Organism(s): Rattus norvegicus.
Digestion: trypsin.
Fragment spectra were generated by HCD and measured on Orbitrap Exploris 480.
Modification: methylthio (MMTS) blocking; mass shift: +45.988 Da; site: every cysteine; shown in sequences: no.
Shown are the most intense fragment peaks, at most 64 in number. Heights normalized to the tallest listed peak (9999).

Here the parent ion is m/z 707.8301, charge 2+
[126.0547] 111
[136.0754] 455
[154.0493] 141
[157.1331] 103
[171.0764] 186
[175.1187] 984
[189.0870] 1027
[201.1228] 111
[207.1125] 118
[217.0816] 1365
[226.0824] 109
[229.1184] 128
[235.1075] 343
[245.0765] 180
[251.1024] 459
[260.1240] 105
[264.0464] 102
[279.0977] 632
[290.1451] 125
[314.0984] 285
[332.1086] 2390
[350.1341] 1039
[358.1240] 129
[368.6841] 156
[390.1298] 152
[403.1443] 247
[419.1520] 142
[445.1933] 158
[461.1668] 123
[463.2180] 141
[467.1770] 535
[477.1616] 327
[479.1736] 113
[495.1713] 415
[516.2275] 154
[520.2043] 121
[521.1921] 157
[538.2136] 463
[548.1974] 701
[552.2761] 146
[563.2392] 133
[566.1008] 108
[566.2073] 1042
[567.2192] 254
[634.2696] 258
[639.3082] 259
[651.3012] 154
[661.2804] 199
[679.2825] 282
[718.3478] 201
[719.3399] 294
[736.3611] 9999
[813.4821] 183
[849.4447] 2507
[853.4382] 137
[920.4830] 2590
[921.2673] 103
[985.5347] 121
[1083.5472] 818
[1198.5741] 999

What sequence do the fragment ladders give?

The precursor has m/z 707.8301 and charge 2+, which gives a neutral mass of 1413.646 Da.

The y series is read from the C-terminus and starts from water plus a proton (19.018):
y1 175.1187: +156.1009 = R
y2 290.1451: +115.0264 = D
y4 552.2761: +262.1310 = a mass that would fit V + Y
y5 639.3082: +87.0321 = S
y6 736.3611: +97.0529 = P
y7 849.4447: +113.0836 = L/I
y8 920.4830: +71.0383 = A
y9 1083.5472: +163.0642 = Y
y10 1198.5741: +115.0269 = D
Step from the final y ion to the whole peptide (MH+): 216.08 = a mass that would fit D + T, or E + S

b series, N-terminal residue first, counted from a proton (1.007):
b2 217.0816: +216.0743 = a mass that would fit D + T, or E + S
b3 332.1086: +115.0270 = D
b4 495.1713: +163.0627 = Y
b5 566.2073: +71.0360 = A

From these steps alone: {216.0743}DYALPS{262.1310}DR. Read L as L or I.

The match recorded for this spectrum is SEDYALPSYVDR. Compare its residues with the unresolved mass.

216.0743 = SE (calculated 216.075)
262.1310 = YV (calculated 262.132)
Its calculated mass is 1413.641 Da, and the precursor gives 1413.646.

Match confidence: very high
Ions assigned: y1 = 175.1187; y2 = 290.1451; y4 = 552.2761; y5 = 639.3082; y6 = 736.3611; y6++ = 368.6841; y7 = 849.4447; y8 = 920.4830; y9 = 1083.5472; y10 = 1198.5741; b2 = 217.0816; b3 = 332.1086; b4 = 495.1713; b5 = 566.2073; y6-H2O = 718.3478; y6-NH3 = 719.3399; b3-H2O = 314.0984; b4-H2O = 477.1616; b5-H2O = 548.1974; b6-H2O = 661.2804; a2 = 189.0870; a4 = 467.1770; a5 = 538.2136; internal-YA-CO = 207.1125; internal-YA = 235.1075; internal-ED = 245.0765; internal-SY = 251.1024; internal-DY = 279.0977; internal-DYA = 350.1341; internal-DYAL = 463.2180; internal-EDYA = 479.1736; immonium Y = 136.0754